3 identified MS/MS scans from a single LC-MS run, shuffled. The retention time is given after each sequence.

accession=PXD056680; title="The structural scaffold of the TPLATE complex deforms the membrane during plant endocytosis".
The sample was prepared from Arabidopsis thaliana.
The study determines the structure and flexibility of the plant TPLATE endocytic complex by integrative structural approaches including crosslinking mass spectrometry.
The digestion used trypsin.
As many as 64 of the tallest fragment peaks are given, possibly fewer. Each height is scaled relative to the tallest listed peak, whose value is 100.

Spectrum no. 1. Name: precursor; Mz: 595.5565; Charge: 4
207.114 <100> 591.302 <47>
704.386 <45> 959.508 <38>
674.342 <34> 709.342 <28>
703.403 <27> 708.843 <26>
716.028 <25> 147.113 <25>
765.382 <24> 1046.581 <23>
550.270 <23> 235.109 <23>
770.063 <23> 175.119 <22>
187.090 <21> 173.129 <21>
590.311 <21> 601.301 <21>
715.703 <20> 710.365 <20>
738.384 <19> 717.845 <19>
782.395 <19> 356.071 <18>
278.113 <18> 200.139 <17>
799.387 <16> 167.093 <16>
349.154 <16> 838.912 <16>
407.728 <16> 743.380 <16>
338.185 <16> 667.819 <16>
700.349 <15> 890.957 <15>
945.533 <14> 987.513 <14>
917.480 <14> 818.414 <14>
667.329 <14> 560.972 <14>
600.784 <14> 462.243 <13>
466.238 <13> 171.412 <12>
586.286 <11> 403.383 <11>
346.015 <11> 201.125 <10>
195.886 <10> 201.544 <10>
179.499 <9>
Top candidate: AYNIHTYAVHYTLQLDN[+0.9840]TIK
How sure: 90%
Not ruled out: AYNIHTYAVHYTLQ[+0.9840]LDNTIK 10%
Positional isomers that this scan does not fully resolve.
Marked peaks for the first candidate: 207.114 is a2; 591.302 is y5; 704.386 is y6; 959.508 is y16(2+); 709.342 is b12-NH3(2+); 708.843 is b12-H2O(2+); 147.113 is y1; 765.382 is b13-H2O(2+); 1046.581 is y9; 235.109 is b2; 770.063 is y19(3+); 715.703 is y18(3+); 717.845 is b12(2+); 278.113 is int(YN); 349.154 is b3; 407.728 is y7-H2O(2+); 700.349 is b6; 890.957 is y15(2+); 945.533 is y8; 667.329 is b11(2+); 462.243 is b4
tR = 105.9 min

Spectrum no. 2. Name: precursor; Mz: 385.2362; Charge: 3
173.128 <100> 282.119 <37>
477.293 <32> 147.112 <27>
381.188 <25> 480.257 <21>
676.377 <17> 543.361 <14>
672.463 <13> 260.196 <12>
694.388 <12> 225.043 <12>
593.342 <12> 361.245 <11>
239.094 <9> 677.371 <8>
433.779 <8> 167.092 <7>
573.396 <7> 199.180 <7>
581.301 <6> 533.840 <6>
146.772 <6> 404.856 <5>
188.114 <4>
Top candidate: SISH[+57.0215]VVITLK
How sure: 90%
Marked peaks: 173.128 is a2; 282.119 is int(SH[+57.0215]); 477.293 is y8(2+); 147.112 is y1; 381.188 is int(SH[+57.0215]V); 480.257 is int(SH[+57.0215]VV); 672.463 is y6; 260.196 is y2; 361.245 is y3; 433.779 is y7(2+); 573.396 is y5; 581.301 is b5; 533.840 is y9(2+)
tR = 53.3 min

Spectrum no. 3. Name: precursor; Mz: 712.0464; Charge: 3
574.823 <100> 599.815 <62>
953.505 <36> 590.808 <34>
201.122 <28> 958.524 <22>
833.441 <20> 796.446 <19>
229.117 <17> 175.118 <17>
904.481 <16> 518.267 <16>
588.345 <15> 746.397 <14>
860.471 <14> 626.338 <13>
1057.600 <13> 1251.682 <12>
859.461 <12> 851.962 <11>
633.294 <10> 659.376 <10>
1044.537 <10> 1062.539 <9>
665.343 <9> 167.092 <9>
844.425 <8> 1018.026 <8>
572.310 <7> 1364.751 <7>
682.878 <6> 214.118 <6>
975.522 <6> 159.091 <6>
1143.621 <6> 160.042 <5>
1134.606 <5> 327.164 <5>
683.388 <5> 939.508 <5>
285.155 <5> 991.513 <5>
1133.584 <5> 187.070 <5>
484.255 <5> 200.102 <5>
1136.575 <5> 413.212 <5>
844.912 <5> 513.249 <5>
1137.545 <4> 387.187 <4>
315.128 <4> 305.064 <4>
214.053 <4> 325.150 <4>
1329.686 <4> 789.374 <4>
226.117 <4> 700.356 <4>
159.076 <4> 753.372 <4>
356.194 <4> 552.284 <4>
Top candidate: VEGEQGAVIH[+57.0215]VVLIDANTGR
How sure: 90%
Marked peaks: 953.505 is y18(2+); 201.122 is a2; 958.524 is y9; 796.446 is y15(2+); 229.117 is b2; 175.118 is y1; 518.267 is y5; 860.471 is y16(2+); 626.338 is y11(2+); 1057.600 is y10; 1251.682 is y11; 859.461 is y8; 851.962 is y16-NH3(2+); 633.294 is y6; 1018.026 is y19(2+); 1364.751 is y12; 682.878 is y12(2+); 315.128 is int(GEQ); 356.194 is int(QGAV)
tR = 97.6 min